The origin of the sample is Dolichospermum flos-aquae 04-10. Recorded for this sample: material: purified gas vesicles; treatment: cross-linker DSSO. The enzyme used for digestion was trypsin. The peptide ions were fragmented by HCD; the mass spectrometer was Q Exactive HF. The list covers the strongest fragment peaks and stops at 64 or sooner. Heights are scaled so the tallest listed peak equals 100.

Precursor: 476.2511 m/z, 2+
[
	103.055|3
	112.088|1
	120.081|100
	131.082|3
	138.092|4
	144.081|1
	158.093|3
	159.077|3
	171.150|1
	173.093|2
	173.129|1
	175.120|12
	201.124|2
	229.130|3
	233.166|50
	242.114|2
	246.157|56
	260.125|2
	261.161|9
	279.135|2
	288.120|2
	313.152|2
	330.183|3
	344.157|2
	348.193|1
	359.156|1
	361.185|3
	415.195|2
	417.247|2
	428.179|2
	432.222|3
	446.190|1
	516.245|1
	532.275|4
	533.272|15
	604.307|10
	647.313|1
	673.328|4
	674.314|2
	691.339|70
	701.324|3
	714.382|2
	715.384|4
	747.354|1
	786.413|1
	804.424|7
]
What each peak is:
112.088 → R-NH3 immonium
120.081 → F immonium
131.082 → int(SA-CO)
158.093 → y1-NH3
159.077 → int(SA)
173.093 → int(AT)
173.129 → int(LS-CO)
175.120 → y1
201.124 → int(LS)
229.130 → y2-NH3
233.166 → a2
242.114 → int(SAT-H2O)
246.157 → y2
260.125 → int(SAT)
261.161 → b2
288.120 → int(TAD)
330.183 → b3-H2O
344.157 → y3-NH3
348.193 → b3
359.156 → int(ATAD)
361.185 → y3
415.195 → y4-NH3
432.222 → y4
516.245 → y5-NH3
533.272 → y5
604.307 → y6
673.328 → y7-H2O
674.314 → y7-NH3
691.339 → y7
786.413 → y8-H2O
804.424 → y8
Best candidate: FLSATADAR (prob. 0.99)
Calculated mass: 950.4821 Da
Precursor mass error: +5.8 ppm
Bond coverage: 8 of 8
Protein: Gas vesicle protein GvpC (gvpC, A0ACC7S114)
Protein's organism: Dolichospermum flos-aquae
Order taken from the database: none